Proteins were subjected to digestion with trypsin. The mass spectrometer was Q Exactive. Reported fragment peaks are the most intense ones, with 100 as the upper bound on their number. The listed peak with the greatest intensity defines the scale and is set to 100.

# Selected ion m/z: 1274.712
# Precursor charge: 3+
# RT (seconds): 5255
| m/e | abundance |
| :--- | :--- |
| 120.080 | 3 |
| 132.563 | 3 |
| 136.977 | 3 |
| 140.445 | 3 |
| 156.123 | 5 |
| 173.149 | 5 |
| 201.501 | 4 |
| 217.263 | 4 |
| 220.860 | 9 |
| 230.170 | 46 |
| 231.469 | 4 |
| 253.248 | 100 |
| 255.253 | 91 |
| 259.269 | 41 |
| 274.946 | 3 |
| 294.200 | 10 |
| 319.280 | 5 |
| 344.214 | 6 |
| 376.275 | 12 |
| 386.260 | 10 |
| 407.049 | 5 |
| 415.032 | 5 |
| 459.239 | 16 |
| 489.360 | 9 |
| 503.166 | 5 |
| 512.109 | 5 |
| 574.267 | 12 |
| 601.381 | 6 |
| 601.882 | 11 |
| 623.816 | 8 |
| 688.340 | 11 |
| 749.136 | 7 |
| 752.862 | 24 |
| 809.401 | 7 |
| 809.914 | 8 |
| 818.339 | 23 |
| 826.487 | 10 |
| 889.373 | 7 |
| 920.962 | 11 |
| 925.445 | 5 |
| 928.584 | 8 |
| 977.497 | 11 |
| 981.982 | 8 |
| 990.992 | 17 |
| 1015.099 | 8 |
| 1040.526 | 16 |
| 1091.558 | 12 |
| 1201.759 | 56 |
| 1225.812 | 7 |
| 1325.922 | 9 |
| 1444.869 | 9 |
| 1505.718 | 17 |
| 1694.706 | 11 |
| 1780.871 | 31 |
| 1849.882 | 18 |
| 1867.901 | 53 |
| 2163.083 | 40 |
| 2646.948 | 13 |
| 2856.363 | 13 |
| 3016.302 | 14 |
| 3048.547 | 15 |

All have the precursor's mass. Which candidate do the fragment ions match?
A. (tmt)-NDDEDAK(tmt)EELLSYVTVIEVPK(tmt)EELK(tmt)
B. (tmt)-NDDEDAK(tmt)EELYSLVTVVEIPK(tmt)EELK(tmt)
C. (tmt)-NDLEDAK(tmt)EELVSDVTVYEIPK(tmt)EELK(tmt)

B, peptide (tmt)-NDDEDAK(tmt)EELYSLVTVVEIPK(tmt)EELK(tmt).

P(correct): 0.99
Peaks accounted for:
376.275: y1
489.360: y2
1201.759: y6
601.381: y6^2
344.214: b1
459.239: b2
574.267: b3
818.339: b5
889.373: b6
623.816: b7^2
688.340: b8^2
752.862: b9^2
809.401: b10^2
1780.871: b11
1867.901: b12
990.992: b13^2
1040.526: b14^2
1849.882: b12-H2O
925.445: b12-H2O^2
981.982: b13-H2O^2
2163.083: b15-H2O
826.487: internal PK(tmt)EEL
230.170: cleaved tag